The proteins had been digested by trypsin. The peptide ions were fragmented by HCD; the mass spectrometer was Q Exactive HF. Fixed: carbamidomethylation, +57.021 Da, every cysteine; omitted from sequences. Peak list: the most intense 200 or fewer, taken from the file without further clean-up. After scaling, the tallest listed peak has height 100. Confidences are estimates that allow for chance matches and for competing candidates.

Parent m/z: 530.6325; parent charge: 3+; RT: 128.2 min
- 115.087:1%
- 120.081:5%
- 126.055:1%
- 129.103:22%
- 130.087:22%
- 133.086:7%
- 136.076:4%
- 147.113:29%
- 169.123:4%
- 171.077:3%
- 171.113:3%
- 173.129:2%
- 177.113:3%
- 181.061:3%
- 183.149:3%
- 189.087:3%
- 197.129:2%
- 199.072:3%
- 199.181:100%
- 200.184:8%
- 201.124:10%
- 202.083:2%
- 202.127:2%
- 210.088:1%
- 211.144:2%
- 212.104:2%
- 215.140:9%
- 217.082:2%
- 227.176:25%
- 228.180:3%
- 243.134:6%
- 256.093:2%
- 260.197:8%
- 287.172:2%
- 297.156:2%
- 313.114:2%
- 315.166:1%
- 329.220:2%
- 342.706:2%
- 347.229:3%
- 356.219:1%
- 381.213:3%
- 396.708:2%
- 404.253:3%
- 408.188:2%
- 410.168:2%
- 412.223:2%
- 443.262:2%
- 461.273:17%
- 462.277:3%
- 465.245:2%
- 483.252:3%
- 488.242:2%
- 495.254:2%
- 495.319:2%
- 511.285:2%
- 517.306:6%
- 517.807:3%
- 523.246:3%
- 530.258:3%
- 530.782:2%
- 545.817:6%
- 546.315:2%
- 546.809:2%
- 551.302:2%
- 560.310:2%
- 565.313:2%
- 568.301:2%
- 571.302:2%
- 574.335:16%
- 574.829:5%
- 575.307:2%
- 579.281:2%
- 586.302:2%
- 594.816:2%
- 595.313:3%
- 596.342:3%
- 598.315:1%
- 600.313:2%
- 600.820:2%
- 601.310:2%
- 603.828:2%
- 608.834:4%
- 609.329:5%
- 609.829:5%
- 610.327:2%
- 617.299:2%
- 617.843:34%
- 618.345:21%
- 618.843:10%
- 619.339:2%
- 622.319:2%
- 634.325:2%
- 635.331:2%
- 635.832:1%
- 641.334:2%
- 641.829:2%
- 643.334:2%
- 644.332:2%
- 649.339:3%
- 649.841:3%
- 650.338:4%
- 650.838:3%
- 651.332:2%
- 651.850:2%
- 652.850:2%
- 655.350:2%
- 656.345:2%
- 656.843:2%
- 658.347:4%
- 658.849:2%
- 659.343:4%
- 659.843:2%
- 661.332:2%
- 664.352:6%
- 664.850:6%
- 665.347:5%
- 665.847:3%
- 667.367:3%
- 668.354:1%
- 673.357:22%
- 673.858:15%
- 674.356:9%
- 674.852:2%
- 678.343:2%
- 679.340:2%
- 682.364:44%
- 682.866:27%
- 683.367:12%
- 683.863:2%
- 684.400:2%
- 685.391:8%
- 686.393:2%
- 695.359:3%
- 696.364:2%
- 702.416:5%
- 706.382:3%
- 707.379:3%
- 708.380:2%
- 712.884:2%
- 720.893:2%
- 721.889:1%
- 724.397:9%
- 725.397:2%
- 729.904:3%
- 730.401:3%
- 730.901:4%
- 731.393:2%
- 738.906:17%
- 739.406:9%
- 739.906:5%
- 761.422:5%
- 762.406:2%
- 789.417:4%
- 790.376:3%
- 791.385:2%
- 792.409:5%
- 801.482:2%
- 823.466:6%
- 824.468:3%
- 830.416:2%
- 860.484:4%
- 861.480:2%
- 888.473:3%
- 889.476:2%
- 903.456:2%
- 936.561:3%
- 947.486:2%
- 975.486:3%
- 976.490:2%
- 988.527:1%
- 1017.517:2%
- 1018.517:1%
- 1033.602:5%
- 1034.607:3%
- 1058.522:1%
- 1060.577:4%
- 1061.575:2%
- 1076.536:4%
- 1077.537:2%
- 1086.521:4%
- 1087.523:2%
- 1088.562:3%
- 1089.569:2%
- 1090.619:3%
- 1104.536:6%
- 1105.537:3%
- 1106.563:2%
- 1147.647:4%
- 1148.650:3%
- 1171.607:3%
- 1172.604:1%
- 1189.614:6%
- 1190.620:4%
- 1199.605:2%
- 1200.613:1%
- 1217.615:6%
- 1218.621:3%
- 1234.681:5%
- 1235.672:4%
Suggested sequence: unassigned
Neutral mass: 1588.876 Da